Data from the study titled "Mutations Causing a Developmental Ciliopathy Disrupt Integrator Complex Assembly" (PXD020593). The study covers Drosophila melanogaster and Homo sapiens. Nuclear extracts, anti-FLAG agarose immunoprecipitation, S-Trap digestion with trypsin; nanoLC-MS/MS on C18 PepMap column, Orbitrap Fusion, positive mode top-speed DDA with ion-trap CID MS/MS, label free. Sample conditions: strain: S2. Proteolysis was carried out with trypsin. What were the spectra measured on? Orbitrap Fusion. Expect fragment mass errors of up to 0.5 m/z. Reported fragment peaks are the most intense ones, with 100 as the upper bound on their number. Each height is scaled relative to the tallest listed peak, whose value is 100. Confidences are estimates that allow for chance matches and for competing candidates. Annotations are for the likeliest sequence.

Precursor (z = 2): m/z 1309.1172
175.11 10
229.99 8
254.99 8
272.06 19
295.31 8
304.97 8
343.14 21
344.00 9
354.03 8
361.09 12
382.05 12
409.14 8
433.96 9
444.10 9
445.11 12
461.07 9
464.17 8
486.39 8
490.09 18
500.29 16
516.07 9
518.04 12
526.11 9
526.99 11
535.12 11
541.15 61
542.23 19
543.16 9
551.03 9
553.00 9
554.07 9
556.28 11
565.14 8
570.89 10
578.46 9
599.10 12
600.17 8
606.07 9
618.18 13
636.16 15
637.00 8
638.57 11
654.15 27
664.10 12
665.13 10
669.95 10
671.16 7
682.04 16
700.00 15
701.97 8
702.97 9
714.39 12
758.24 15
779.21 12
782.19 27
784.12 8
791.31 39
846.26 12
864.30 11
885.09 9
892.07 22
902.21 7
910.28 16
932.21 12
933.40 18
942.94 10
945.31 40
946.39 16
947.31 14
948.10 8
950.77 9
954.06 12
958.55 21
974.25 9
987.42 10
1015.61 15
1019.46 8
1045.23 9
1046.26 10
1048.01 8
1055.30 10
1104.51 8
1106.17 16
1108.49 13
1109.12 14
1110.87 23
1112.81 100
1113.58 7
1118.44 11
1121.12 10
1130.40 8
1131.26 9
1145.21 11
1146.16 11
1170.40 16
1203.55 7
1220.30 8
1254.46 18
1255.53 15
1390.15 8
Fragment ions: y(1) +R (175.11), y(2) +P (272.06), y(3) +A (343.14), y(4) +T (444.10), y(5) +P (541.15), y(6) +L (654.15), y(7) +Q (782.19), y(8) +Y (945.31), y(11) +PLV (1254.46), y(21)++ (1109.12), b(5) (516.07), y(2)-NH3 (254.99), y(6)-H2O (636.16), b(7)-H2O (700.00), b(12)-H2O (1131.26), y(5) isotope (542.23), y(6)-H2O isotope (637.00), y(8) isotope (946.39), y(11) isotope (1255.53)
Suggested sequence: N(deam)LDGDDSDDGSGTLPLVYQLPTAPR
Estimated confidence: 0.90
Theoretical neutral mass: 2616.2191 Da; Precursor error: +0.3 ppm; Explained intensity: 27%; Organism: Drosophila melanogaster; Order taken from the database: N1-G4, D6-L14, P15-V17